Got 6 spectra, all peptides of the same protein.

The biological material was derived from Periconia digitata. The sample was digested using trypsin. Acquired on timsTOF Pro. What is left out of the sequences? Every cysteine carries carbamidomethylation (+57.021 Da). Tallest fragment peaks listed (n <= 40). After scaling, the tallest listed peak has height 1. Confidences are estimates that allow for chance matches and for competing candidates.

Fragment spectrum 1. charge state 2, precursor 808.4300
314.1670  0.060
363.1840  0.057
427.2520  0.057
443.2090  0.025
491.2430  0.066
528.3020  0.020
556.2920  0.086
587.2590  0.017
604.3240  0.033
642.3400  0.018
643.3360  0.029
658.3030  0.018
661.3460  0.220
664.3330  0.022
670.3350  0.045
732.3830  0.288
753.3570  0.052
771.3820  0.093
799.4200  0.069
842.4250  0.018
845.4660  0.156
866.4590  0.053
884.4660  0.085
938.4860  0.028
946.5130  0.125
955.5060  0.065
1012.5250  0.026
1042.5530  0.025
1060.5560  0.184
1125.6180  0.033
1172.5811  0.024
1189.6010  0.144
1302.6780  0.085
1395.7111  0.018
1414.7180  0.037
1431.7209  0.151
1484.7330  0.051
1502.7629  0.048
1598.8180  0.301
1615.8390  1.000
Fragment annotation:
ion	m/z
y3	363.1840
y4	491.2430
y5	604.3240
y6	661.3460
y7	732.3830
y8	845.4660
y9	946.5130
y10	1060.5560
y11	1189.6010
y12	1302.6780
y13	1431.7209
y14	1502.7629
b3	314.1670
b4	427.2520
b5	556.2920
b6	670.3350
b7	771.3820
b8	884.4660
b9	955.5060
b10	1012.5250
y6-H2O	643.3360
y10-H2O	1042.5530
y11-NH3	1172.5811
b8-H2O	866.4590
a5	528.3020
a6	642.3400
precursor-H2O^2	799.4200
precursor	1615.8390
internal AELE	443.2090
Match: IAELENTIAGLQSEK
P(correct): 99%

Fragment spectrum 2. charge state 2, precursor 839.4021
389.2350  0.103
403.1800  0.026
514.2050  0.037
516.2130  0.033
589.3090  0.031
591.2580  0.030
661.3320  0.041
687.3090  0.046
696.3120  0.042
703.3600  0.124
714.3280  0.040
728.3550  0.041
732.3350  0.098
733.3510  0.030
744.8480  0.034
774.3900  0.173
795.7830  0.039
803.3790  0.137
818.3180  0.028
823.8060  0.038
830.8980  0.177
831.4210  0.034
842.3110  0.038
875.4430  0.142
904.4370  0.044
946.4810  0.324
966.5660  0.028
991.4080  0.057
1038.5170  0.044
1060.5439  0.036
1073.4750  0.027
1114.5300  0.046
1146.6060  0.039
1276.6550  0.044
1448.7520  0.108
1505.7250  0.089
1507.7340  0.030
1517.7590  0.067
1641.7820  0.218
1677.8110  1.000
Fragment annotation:
ion	m/z
y3	389.2350
y5	589.3090
y6	703.3600
y7	774.3900
y8	875.4430
y9	946.4810
y11	1146.6060
y14	1505.7250
b4	403.1800
b7	732.3350
b8	803.3790
b9	904.4370
y14-NH3^2	744.8480
b5-H2O	514.2050
b7-H2O	714.3280
precursor-NH3^2	830.8980
precursor	1677.8110
Match: ATTEESLATANAELEK
P(correct): 99%

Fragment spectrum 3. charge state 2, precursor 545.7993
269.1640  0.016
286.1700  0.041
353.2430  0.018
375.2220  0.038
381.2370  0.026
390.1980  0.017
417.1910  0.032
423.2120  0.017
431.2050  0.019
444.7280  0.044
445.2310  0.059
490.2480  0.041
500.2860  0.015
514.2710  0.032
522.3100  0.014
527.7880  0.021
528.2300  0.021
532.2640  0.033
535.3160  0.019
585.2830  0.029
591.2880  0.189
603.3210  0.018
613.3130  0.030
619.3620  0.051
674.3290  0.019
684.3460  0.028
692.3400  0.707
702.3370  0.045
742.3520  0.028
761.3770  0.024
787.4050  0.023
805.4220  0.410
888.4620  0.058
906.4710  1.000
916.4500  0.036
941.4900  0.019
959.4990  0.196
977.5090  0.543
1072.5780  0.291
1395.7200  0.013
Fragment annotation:
ion	m/z
y3	375.2220
y4	490.2480
y5	591.2880
y6	692.3400
y7	805.4220
y8	906.4710
y9	977.5090
b3	286.1700
y6-H2O	674.3290
y7-H2O	787.4050
y8-H2O	888.4620
y8-H2O^2	444.7280
y8-NH3^2	445.2310
y9-H2O	959.4990
Match: IATLTTDVEK
P(correct): 99%

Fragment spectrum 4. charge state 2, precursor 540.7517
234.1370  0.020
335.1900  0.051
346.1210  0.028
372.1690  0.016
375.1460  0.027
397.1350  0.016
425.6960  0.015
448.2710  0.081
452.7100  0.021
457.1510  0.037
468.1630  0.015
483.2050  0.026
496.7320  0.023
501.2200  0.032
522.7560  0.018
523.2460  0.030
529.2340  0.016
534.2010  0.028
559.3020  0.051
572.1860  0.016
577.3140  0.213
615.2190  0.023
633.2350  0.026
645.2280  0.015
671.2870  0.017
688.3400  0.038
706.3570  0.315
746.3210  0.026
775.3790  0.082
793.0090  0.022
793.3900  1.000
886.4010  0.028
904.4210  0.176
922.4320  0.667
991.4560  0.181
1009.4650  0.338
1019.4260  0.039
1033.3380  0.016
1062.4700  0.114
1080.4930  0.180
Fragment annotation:
ion	m/z
y3	335.1900
y4	448.2710
y5	577.3140
y6	706.3570
y7	793.3900
y8	922.4320
y9	1009.4650
b4	375.1460
b6	633.2350
b7	746.3210
y5-H2O	559.3020
y6-H2O	688.3400
y7-H2O	775.3790
y8-H2O	904.4210
y8-H2O^2	452.7100
y9-H2O	991.4560
b6-H2O	615.2190
precursor	1080.4930
internal ESE	346.1210
Match: ASESEELTSK
P(correct): 99%

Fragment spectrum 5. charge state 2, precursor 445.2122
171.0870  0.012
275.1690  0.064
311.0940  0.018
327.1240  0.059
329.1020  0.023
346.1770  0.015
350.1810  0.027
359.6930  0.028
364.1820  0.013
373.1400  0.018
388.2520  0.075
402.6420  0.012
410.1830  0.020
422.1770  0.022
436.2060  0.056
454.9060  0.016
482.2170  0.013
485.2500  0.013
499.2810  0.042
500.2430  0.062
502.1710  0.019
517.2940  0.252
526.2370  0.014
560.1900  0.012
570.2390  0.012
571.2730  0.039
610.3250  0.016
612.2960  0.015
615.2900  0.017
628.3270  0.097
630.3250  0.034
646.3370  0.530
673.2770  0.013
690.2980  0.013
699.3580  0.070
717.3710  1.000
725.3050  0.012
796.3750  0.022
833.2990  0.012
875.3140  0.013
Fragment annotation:
ion	m/z
y3	275.1690
y4	388.2520
y5	517.2940
y6	646.3370
y7	717.3710
b5	502.1710
y5-H2O	499.2810
y6-H2O	628.3270
y7-H2O	699.3580
y7-H2O^2	350.1810
b8-H2O	725.3050
precursor-H2O^2	436.2060
Match: GDAEELGAK
P(correct): 99%

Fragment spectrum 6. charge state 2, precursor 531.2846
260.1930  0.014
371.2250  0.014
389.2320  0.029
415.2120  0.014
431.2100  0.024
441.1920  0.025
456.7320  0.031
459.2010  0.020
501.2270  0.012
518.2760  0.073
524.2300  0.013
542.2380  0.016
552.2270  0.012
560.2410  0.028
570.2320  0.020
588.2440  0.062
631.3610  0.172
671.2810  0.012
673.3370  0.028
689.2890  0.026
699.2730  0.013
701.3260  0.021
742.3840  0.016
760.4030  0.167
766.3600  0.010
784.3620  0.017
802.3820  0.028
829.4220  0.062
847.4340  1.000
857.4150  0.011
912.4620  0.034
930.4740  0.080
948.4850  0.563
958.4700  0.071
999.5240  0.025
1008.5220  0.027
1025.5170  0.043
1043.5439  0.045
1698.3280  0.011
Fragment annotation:
ion	m/z
y2	260.1930
y3	389.2320
y4	518.2760
y5	631.3610
y6	760.4030
y7	847.4340
y8	948.4850
b4	431.2100
b6	673.3370
b7	802.3820
y3-H2O	371.2250
y6-H2O	742.3840
y7-H2O	829.4220
y7-H2O^2	415.2120
y8-H2O	930.4740
b7-H2O	784.3620
Match: LTSELEELK
P(correct): 99%

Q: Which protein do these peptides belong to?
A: Uncharacterized protein (PDIGIT_LOCUS7175, A0A9W4UFV2).

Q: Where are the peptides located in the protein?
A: IAELENTIAGLQSEK (292-306), ATTEESLATANAELEK (381-396), LTSELEELK (478-486), GDAEELGAK (617-625), ASESEELTSK (878-887), IATLTTDVEK (1030-1039).

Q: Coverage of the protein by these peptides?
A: A total of 69 of 1320 residues (5%).